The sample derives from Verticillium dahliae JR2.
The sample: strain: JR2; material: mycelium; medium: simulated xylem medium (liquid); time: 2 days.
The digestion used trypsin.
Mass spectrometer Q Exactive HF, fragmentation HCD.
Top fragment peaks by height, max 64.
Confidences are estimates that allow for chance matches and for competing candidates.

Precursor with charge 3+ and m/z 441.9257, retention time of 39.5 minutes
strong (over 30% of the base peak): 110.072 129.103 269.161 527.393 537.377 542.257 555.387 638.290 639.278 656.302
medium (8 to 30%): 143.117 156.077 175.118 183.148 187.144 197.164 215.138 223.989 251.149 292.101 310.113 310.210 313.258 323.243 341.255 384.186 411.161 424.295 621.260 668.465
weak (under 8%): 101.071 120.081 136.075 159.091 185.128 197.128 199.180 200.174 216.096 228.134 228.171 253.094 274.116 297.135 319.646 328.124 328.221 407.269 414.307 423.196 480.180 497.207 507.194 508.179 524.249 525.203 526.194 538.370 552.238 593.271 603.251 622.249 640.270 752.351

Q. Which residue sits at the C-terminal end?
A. L/I = leucine or isoleucine.

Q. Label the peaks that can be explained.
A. 269.161 y(2)+ | 384.186 y(3)+ | 542.257 y(5)+ | 656.302 y(6)+ | 228.171 b(2)+ | 341.255 b(3)+ | 555.387 b(5)+ | 668.465 b(6)+ | 251.149 y(2)-H2O+ | 423.196 y(4)-H2O+ | 524.249 y(5)-H2O+ | 638.290 y(6)-H2O+ | 639.278 y(6)-NH3+ | 319.646 y(6)-H2O++ | 752.351 y(7)-NH3+ | 323.243 b(3)-H2O+ | 424.295 b(4)-H2O+ | 537.377 b(5)-H2O+ | 200.174 a(2)+ | 313.258 a(3)+ | 527.393 a(5)+ | 187.144 int IT-CO | 197.128 int IT-H2O | 215.138 int IT | 216.096 int NT | 228.134 int LN | 253.094 int DH | 310.113 int GDH | 310.210 int ITL-H2O | 328.221 int ITL | 411.161 int TGDH | 110.072 imm. H

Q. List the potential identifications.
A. KVITLLNTGDHI
Match probability: 0.99

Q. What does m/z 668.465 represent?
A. Assignment for m/z 668.465: b(6)+, i.e. the first 6 residues (KVITLL), charge 1+.

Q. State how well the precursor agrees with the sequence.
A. Referenced to the computed m/z of 441.9259, the error is -0.4 ppm.

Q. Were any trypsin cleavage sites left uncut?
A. Uncut after K1; total 1.

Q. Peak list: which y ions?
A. y2, y3, y5 and y6.